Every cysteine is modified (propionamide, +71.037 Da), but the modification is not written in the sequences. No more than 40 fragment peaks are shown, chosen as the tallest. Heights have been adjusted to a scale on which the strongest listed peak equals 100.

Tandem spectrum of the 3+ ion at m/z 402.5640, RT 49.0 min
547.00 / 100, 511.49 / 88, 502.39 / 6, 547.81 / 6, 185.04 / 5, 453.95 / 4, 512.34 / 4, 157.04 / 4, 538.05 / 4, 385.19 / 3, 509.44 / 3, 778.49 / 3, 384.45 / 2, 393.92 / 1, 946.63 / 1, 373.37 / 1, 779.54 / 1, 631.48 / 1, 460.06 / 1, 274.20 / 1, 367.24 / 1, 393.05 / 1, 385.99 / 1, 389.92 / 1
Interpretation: LADKFEELLK (almost certain)
Mods: none
Matched intensity: 86%
Backbone bonds with an ion: 8 of 9
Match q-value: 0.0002
Fragment ions: 373.37 (y3); 453.95 (y7^2); 502.39 (y4); 511.49 (y8^2); 538.05 (y9-H2O^2); 547.00 (y9^2); 631.48 (y5); 778.49 (y6); 779.54 (y6 iso1); 946.63 (b8)

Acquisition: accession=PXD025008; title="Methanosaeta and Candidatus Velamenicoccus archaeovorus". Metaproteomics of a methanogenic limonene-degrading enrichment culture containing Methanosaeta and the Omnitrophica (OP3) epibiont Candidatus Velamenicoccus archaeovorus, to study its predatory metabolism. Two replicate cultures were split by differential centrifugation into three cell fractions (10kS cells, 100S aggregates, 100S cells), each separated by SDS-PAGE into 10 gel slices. Protease used: trypsin. Mass spectrometer: LTQ Orbitrap Velos. Fragmentation method: CID. Expect fragment mass errors of up to 0.5 m/z.